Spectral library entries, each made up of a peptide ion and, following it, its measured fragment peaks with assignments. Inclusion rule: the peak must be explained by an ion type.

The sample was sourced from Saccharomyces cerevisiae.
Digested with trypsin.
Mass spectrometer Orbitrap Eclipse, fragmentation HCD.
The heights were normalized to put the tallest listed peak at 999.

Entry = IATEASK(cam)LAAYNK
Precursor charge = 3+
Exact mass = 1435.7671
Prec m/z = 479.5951
157.133=718 <a2>
173.091=115 <internal AT>
185.127=562 <b2>
203.102=336 <internal TE-CO>
231.096=392 <internal TE>
244.128=163 <y2-NH3>
261.155=433 <y2>
284.123=145 <internal ATE-H2O>
302.134=128 <internal ATE>
424.218=289 <y3>
476.266=137 <y8^2>
495.257=313 <y4>
511.784=532 <y9^2>
566.291=563 <y5>
576.303=302 <y10^2>
626.829=999 <y11^2>
653.341=399 <y12-H2O^2>
662.347=835 <y12^2>
679.375=531 <y6>
758.398=260 <b7>
864.491=214 <y7>
951.524=498 <y8>
1022.558=482 <y9>
$$$$
Certainty: good, 90%